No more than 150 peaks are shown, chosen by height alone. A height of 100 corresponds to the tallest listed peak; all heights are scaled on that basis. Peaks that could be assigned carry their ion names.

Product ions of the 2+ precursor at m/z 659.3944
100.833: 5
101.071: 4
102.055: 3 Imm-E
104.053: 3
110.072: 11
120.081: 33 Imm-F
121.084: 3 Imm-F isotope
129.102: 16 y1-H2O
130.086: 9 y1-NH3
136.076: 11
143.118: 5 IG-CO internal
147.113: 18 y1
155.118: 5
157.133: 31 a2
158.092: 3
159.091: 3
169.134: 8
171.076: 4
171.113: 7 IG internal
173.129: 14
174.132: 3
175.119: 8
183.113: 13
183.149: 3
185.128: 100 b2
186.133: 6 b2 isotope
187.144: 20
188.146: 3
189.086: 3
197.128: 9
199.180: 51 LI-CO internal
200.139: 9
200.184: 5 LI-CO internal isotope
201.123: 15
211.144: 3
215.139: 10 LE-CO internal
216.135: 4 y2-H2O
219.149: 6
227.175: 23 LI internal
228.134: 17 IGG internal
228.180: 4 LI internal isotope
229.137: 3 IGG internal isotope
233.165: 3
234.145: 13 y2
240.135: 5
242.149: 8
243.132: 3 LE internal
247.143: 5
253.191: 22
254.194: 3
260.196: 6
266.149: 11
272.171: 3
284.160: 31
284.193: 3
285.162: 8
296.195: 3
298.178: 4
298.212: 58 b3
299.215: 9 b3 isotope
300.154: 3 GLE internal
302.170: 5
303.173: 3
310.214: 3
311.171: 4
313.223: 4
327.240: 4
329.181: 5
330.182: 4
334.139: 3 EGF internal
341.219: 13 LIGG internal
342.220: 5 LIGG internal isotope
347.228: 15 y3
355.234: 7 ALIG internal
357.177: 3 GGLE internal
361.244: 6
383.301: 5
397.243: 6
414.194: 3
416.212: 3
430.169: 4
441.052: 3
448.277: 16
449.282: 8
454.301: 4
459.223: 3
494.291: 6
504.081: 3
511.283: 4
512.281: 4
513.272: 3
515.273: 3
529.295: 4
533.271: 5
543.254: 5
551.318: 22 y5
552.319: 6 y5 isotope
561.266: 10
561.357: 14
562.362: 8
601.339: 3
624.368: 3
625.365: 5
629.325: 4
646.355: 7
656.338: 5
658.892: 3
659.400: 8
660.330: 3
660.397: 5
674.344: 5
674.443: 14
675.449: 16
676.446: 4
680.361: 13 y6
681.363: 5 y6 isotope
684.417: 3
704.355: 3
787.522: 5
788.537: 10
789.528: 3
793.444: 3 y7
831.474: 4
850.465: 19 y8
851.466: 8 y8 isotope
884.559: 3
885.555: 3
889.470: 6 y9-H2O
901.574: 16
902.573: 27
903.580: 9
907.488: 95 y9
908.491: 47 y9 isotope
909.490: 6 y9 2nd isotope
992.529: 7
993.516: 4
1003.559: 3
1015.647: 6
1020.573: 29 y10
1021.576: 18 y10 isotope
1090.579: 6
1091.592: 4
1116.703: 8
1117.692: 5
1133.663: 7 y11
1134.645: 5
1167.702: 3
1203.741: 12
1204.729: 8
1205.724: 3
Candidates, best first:
* LALIGGLEGFLSK (confident)
Modifications: none
Error: +2.9 ppm
Bonds covered: 10 of 12
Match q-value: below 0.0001
Protein's organism: Homo sapiens
Observed mass: 1316.774 Da
Order not fixed by the main ion series: L1-A2, G9-F10
Probably mixed in: ISTINILLSTLK (2+, m/z 658.42): 201.123 is b2; 260.196 is y2; 302.170 is b3; 361.244 is y3; 448.277 is y4; 529.295 is b5; 561.357 is y5; 674.443 is y6; 787.522 is y7; 901.574 is y8

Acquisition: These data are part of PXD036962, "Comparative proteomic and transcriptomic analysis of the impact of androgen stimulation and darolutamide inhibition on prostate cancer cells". The origin of the sample is Homo sapiens. Conditions of this sample: strain: VCaP; material: prostate cancer cell line. Enzymatic digestion was performed using trypsin. Spectra were acquired by HCD fragmentation; the instrument was Q Exactive Plus.